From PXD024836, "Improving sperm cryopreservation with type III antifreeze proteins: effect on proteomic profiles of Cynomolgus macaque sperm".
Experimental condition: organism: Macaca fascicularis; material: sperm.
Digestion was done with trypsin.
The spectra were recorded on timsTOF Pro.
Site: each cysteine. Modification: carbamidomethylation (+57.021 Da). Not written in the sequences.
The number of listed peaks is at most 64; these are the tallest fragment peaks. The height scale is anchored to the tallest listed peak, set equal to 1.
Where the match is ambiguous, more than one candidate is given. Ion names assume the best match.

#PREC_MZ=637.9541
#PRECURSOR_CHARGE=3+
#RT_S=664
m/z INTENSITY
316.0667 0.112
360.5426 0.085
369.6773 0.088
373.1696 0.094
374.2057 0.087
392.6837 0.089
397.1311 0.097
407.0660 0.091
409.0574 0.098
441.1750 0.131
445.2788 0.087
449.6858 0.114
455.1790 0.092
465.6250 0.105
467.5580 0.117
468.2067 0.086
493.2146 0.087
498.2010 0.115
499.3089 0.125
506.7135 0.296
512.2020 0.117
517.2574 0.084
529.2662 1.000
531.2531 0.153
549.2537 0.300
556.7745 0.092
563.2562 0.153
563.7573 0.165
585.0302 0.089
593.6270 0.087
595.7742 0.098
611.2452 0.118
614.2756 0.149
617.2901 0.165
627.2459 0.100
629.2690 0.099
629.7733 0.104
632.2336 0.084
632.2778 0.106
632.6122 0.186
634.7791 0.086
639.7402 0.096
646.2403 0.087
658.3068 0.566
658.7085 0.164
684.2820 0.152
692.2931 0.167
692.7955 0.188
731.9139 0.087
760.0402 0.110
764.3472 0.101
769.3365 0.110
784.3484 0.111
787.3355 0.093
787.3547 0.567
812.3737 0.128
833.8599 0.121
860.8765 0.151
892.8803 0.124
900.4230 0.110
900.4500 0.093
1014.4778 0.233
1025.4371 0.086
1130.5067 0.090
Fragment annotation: 529.2662: y5 | 658.3068: y6 +E | 787.3547: y7 +E | 900.4500: y8 +L | 1014.4778: y9 +N | 449.6858: b7++ | 506.7135: b8++ +N | 563.2562: b9++ +L | 692.2931: b11++ +EE | 833.8599: b14++ +PAD | 769.3365: y7-H2O | 629.2690: b5-NH3 | 441.1750: b7-NH3++ | 498.2010: b8-NH3++ | 860.8765: b15-NH3++ | 632.2778: prec-NH3+++ | 563.7573: b9++ isotope | 632.6122: prec-NH3+++ isotope | 692.7955: b11++ isotope
Top hit: KPM(+15.99)SWHDNLEEPADAR
Match probability: 90%
Modifications: oxidation on M3; Formula: C81H122N24O28S; Monoisotopic mass: 1910.8581 Da; Backbone bonds with an ion: 6 of 15; Observed mass: 1910.840 Da; Order not shown by the fragments: K1-D7, P12-D14, A15-R16